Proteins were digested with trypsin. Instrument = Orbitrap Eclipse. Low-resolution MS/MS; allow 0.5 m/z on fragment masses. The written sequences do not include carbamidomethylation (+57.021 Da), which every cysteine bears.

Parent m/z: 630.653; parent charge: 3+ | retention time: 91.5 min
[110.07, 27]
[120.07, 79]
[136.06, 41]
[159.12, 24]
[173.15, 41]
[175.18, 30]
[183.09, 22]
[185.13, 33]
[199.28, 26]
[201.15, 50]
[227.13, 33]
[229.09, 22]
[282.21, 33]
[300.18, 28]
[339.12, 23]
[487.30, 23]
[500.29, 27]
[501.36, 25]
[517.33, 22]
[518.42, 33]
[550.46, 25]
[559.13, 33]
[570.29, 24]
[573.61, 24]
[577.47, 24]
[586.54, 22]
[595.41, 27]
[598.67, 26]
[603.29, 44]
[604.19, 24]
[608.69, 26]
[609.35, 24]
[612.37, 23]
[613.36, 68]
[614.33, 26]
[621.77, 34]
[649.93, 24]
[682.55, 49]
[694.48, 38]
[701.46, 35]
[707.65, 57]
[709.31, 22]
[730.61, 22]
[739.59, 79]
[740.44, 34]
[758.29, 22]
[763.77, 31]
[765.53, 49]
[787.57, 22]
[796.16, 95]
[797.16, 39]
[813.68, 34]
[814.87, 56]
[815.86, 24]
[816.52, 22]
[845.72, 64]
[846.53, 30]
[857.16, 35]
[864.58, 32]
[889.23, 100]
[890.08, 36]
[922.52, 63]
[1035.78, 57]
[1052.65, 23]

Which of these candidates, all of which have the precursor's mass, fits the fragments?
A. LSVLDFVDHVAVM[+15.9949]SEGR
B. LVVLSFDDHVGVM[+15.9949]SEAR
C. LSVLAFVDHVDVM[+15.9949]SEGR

Choose A, LSVLDFVDHVAVM[+15.9949]SEGR.

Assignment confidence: 0.99
Annotated peaks: 175.18 y(1), 595.41 y(5), 694.48 y(6), 864.58 y(8), 559.13 y(10)(2+), 608.69 y(11)(2+), 739.59 y(13)(2+), 796.16 y(14)(2+), 845.72 y(15)(2+), 889.23 y(16)(2+), 201.15 b(2), 300.18 b(3), 730.61 y(13)-H2O(2+), 183.09 b(2)-H2O, 173.15 a(2), 500.29 a(5), 765.53 y(7) or b(14)(2+), 110.07 imm. H, 120.07 imm. F